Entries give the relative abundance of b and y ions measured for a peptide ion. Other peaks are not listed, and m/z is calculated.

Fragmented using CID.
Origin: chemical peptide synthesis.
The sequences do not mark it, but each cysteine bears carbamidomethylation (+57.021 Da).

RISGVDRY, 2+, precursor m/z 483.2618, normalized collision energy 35
mz=628.34 height=100 annotation=b(6),
mz=338.18 height=87 annotation=y(2),
mz=392.72 height=31 annotation=b(7)++,
mz=453.21 height=17 annotation=y(3),
mz=513.31 height=14 annotation=b(5),
mz=809.42 height=14 annotation=y(7),
mz=696.33 height=13 annotation=y(6),
mz=182.08 height=5 annotation=y(1),
mz=414.25 height=3 annotation=b(4),
mz=270.19 height=2 annotation=b(2),
mz=357.22 height=2 annotation=b(3),
mz=609.30 height=2 annotation=y(5)

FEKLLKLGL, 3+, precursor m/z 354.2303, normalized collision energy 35
mz=302.21 height=100 annotation=y(3),
mz=430.30 height=78 annotation=y(4),
mz=457.31 height=74 annotation=y(8)++,
mz=392.79 height=50 annotation=y(7)++,
mz=543.39 height=39 annotation=y(5),
mz=465.29 height=38 annotation=b(8)++,
mz=277.12 height=17 annotation=b(2),
mz=518.30 height=16 annotation=b(4),
mz=316.19 height=13 annotation=b(5)++,
mz=272.20 height=12 annotation=y(5)++,
mz=328.74 height=11 annotation=y(6)++,
mz=656.47 height=11 annotation=y(6),
mz=405.21 height=9 annotation=b(3),
mz=132.10 height=8 annotation=y(1),
mz=189.12 height=7 annotation=y(2),
mz=259.65 height=7 annotation=b(4)++,
mz=436.78 height=6 annotation=b(7)++,
mz=631.38 height=5 annotation=b(5),
mz=380.24 height=4 annotation=b(6)++

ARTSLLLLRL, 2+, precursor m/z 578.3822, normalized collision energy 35
mz=512.83 height=100 annotation=b(9)++,
mz=755.48 height=30 annotation=b(7),
mz=928.62 height=26 annotation=y(8),
mz=868.56 height=22 annotation=b(8),
mz=514.37 height=15 annotation=y(4),
mz=627.46 height=15 annotation=y(5),
mz=642.39 height=15 annotation=b(6),
mz=827.57 height=11 annotation=y(7),
mz=228.15 height=7 annotation=b(2),
mz=288.20 height=7 annotation=y(2),
mz=401.29 height=7 annotation=y(3),
mz=464.81 height=7 annotation=y(8)++,
mz=542.86 height=7 annotation=y(9)++,
mz=740.54 height=7 annotation=y(6),
mz=529.31 height=4 annotation=b(5)

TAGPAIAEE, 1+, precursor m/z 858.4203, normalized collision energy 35
mz=686.34 height=100 annotation=y(7),
mz=511.29 height=55 annotation=b(6),
mz=711.37 height=51 annotation=b(8),
mz=582.32 height=31 annotation=b(7),
mz=629.31 height=29 annotation=y(6),
mz=461.22 height=8 annotation=y(4),
mz=398.20 height=5 annotation=b(5),
mz=757.37 height=2 annotation=y(8)

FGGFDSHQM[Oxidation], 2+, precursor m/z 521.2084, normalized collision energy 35
mz=633.23 height=100 annotation=y(5),
mz=837.32 height=59 annotation=y(7),
mz=894.34 height=35 annotation=y(8),
mz=205.10 height=33 annotation=b(2),
mz=876.36 height=29 annotation=b(8),
mz=262.12 height=26 annotation=b(3),
mz=780.30 height=22 annotation=y(6),
mz=419.16 height=20 annotation=y(7)++,
mz=166.05 height=19 annotation=y(1),
mz=294.11 height=17 annotation=y(2),
mz=447.67 height=16 annotation=y(8)++,
mz=748.30 height=15 annotation=b(7),
mz=431.17 height=13 annotation=y(3),
mz=409.19 height=12 annotation=b(4),
mz=438.69 height=12 annotation=b(8)++,
mz=374.66 height=5 annotation=b(7)++,
mz=390.65 height=4 annotation=y(6)++,
mz=611.25 height=2 annotation=b(6)

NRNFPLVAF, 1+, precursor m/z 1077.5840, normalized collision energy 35
mz=912.51 height=100 annotation=b(8),
mz=546.33 height=31 annotation=y(5),
mz=841.47 height=28 annotation=b(7),
mz=807.44 height=23 annotation=y(7),
mz=532.26 height=16 annotation=b(4),
mz=742.40 height=14 annotation=b(6),
mz=385.19 height=11 annotation=b(3),
mz=693.40 height=8 annotation=y(6),
mz=963.54 height=8 annotation=y(8),
mz=336.19 height=1 annotation=y(3),
mz=629.32 height=1 annotation=b(5)

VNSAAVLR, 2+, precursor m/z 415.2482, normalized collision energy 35
mz=616.38 height=100 annotation=y(6),
mz=458.31 height=56 annotation=y(4),
mz=214.12 height=51 annotation=b(2),
mz=387.27 height=25 annotation=y(3),
mz=529.35 height=25 annotation=y(5),
mz=301.15 height=17 annotation=b(3),
mz=288.20 height=15 annotation=y(2),
mz=372.19 height=11 annotation=b(4),
mz=730.42 height=10 annotation=y(7),
mz=175.12 height=9 annotation=y(1),
mz=365.71 height=7 annotation=y(7)++,
mz=443.22 height=5 annotation=b(5),
mz=542.29 height=4 annotation=b(6),
mz=308.69 height=3 annotation=y(6)++,
mz=655.38 height=3 annotation=b(7),
mz=229.66 height=1 annotation=y(4)++

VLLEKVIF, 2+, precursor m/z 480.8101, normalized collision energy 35
mz=748.46 height=100 annotation=y(6),
mz=795.53 height=41 annotation=b(7),
mz=213.16 height=40 annotation=b(2),
mz=166.09 height=18 annotation=y(1),
mz=635.38 height=17 annotation=y(5),
mz=682.45 height=10 annotation=b(6),
mz=374.73 height=8 annotation=y(6)++,
mz=279.17 height=7 annotation=y(2),
mz=326.24 height=5 annotation=b(3),
mz=398.27 height=4 annotation=b(7)++,
mz=506.33 height=4 annotation=y(4),
mz=583.38 height=4 annotation=b(5),
mz=861.54 height=4 annotation=y(7),
mz=455.29 height=3 annotation=b(4),
mz=431.28 height=1 annotation=y(7)++

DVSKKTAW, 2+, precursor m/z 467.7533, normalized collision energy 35
mz=410.24 height=100 annotation=y(7)++,
mz=720.40 height=86 annotation=y(6),
mz=360.71 height=76 annotation=y(6)++,
mz=730.41 height=31 annotation=b(7),
mz=205.10 height=25 annotation=y(1),
mz=215.10 height=18 annotation=b(2),
mz=505.28 height=15 annotation=y(4),
mz=633.37 height=14 annotation=y(5),
mz=558.32 height=11 annotation=b(5),
mz=215.62 height=8 annotation=b(4)++,
mz=659.37 height=6 annotation=b(6),
mz=276.13 height=5 annotation=y(2),
mz=430.23 height=5 annotation=b(4),
mz=302.13 height=4 annotation=b(3),
mz=365.71 height=4 annotation=b(7)++,
mz=377.18 height=2 annotation=y(3)

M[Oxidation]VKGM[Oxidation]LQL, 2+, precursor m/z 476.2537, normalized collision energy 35
mz=410.71 height=100 annotation=b(7)++,
mz=402.74 height=15 annotation=y(7)++,
mz=692.35 height=9 annotation=b(6),
mz=346.68 height=6 annotation=b(6)++,
mz=820.41 height=5 annotation=b(7),
mz=579.26 height=4 annotation=b(5),
mz=247.11 height=3 annotation=b(2),
mz=260.16 height=3 annotation=y(2),
mz=705.40 height=3 annotation=y(6),
mz=375.21 height=2 annotation=b(3),
mz=373.24 height=1 annotation=y(3),
mz=432.23 height=1 annotation=b(4)

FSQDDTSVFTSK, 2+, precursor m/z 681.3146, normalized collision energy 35
mz=482.26 height=100 annotation=y(4),
mz=999.46 height=97 annotation=y(9),
mz=769.41 height=50 annotation=y(7),
mz=884.44 height=49 annotation=y(8),
mz=668.36 height=42 annotation=y(6),
mz=335.19 height=37 annotation=y(3),
mz=607.78 height=36 annotation=y(11)++,
mz=1127.52 height=28 annotation=y(10),
mz=1128.48 height=27 annotation=b(10),
mz=581.33 height=26 annotation=y(5),
mz=593.22 height=23 annotation=b(5),
mz=880.37 height=22 annotation=b(8),
mz=478.19 height=20 annotation=b(4),
mz=1027.44 height=15 annotation=b(9),
mz=234.14 height=14 annotation=y(2),
mz=1214.55 height=11 annotation=y(11),
mz=235.11 height=9 annotation=b(2),
mz=694.27 height=8 annotation=b(6),
mz=1215.52 height=8 annotation=b(11),
mz=363.17 height=5 annotation=b(3),
mz=781.30 height=5 annotation=b(7),
mz=500.24 height=3 annotation=y(9)++

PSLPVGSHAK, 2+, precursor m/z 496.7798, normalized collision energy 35
mz=695.38 height=100 annotation=y(7),
mz=404.74 height=15 annotation=y(8)++,
mz=298.18 height=13 annotation=b(3),
mz=808.47 height=11 annotation=y(8),
mz=185.09 height=9 annotation=b(2),
mz=348.20 height=8 annotation=y(7)++,
mz=895.50 height=5 annotation=y(9),
mz=598.33 height=4 annotation=y(6),
mz=395.23 height=2 annotation=b(4),
mz=423.73 height=2 annotation=b(9)++,
mz=448.25 height=2 annotation=y(9)++,
mz=775.41 height=2 annotation=b(8),
mz=846.45 height=2 annotation=b(9),
mz=218.15 height=1 annotation=y(2),
mz=355.21 height=1 annotation=y(3),
mz=388.21 height=1 annotation=b(8)++,
mz=442.24 height=1 annotation=y(4)

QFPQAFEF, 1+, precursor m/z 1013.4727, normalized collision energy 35
mz=738.35 height=100 annotation=y(6),
mz=848.39 height=28 annotation=b(7),
mz=719.35 height=19 annotation=b(6),
mz=572.28 height=5 annotation=b(5),
mz=501.25 height=2 annotation=b(4),
mz=885.41 height=2 annotation=y(7)

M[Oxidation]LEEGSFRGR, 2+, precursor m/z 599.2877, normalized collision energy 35
mz=340.19 height=100 annotation=y(6)++,
mz=404.71 height=100 annotation=y(7)++,
mz=679.36 height=67 annotation=y(6),
mz=576.23 height=33 annotation=b(5)